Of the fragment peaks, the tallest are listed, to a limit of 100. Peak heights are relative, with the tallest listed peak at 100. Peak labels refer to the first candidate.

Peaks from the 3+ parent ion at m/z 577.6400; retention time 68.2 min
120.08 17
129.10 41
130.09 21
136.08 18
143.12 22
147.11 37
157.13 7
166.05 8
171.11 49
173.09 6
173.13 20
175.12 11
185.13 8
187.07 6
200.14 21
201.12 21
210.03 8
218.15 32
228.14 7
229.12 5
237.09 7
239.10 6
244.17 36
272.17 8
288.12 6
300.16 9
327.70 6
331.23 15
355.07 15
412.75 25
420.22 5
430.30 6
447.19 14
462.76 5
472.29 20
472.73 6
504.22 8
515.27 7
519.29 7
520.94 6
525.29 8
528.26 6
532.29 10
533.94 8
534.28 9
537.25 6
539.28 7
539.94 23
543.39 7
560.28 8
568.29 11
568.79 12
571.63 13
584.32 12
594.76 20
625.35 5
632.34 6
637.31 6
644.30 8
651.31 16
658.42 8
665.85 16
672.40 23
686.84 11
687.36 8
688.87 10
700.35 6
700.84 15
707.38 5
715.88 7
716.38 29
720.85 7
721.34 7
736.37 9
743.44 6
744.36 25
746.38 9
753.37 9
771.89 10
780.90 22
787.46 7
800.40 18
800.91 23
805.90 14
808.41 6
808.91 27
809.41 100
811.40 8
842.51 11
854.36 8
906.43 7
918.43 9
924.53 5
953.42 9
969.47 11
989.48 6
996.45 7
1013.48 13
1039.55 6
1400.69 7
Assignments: y1-18 at 129.10 | y1-17 at 130.09 | imm. Y at 136.08 | a2 at 143.12 | y1 at 147.11 | internal IA-28 at 157.13 | b2 at 171.11 | internal IA at 185.13 | internal GE at 187.07 | y2-18 at 200.14 | y2-17 at 201.12 | y2 at 218.15 | internal N(deam)I at 229.12 | internal GET at 288.12 | b3 at 300.16 | y3 at 331.23 | y4 at 430.30 | y8(2+) at 462.76 | b8(2+) at 472.73 | b9(2+) at 537.25 | y14(3+) at 539.94 | y5 at 543.39 | prec-18(3+) at 571.63 | y10(2+) at 584.32 | b10(2+) at 594.76 | b11(2+) at 651.31 | y6 at 658.42 | y11(2+) at 665.85 | b12(2+) at 700.84 | y12-18(2+) at 707.38 | y12(2+) at 716.38 | y13-18(2+) at 771.89 | y13(2+) at 780.90 | y7 at 787.46 | y14-18(2+) at 800.40 | y14-17(2+) at 800.91 | y14(2+) at 809.41 | y8 at 924.53 | y9 at 1039.55 | b12 at 1400.69
Likeliest peptide: LGETYKDHEN(deam)IVIAK
ID confidence: 99%
Error: +5.5 ppm
Matched intensity: 53%
Taxon: Homo sapiens

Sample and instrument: The biological source of the sample is Homo sapiens. Conditions of this sample: material: glioblastoma cell line cells. The spectra were recorded with HCD fragmentation.